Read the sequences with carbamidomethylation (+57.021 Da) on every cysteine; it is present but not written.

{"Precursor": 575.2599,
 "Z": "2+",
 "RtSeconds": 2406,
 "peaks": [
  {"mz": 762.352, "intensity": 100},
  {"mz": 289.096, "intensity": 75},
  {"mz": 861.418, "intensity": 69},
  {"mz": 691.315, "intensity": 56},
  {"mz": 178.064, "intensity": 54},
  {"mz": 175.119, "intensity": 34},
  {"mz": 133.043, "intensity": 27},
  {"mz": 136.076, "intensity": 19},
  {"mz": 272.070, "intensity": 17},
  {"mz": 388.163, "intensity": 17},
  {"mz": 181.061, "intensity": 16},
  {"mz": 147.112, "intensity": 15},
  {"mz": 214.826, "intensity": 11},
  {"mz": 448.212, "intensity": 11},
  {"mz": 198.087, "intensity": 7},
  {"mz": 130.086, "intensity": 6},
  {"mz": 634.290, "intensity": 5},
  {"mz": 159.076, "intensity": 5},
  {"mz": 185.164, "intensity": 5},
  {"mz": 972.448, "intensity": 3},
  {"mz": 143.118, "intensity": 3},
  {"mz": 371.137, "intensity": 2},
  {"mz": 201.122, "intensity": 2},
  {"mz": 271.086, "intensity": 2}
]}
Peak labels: 175.119 (y1), 448.212 (y4), 634.290 (y5), 691.315 (y6), 762.352 (y7), 861.418 (y8), 289.096 (b2), 388.163 (b3), 972.448 (y9-17), 271.086 (b2-18), 272.070 (b2-17), 371.137 (b3-17), 133.043 (a1)
Suggested sequence: CQVAGWGSQ[Deamidated]R
Match probability: 0.95
Chemical formula: C47H72N16O16S | Theoretical neutral mass: 1148.5033 Da | Precursor mass error: +1.7 ppm | Share of listed intensity explained: 75% | Bond coverage: 6 of 9 | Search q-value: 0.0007 | Protein: Azurocidin (AZU1, P20160) | Measured neutral mass: 1148.505 Da

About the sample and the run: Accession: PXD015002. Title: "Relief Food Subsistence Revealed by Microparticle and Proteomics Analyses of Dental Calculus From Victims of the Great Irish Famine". Sample source (organism): Homo sapiens. Proteomic and microparticle analysis of archaeological dental calculus from famine victims buried at a nineteenth-century workhouse, aimed at reconstructing diet variability. Dietary proteins (e.g. milk, egg) were identified in calculus from individual skeletons, with extraction and injection blanks run to monitor contamination. Conditions of this sample: material: dental calculus (archaeological). Proteolysis: trypsin. Acquisition instrument: Q Exactive.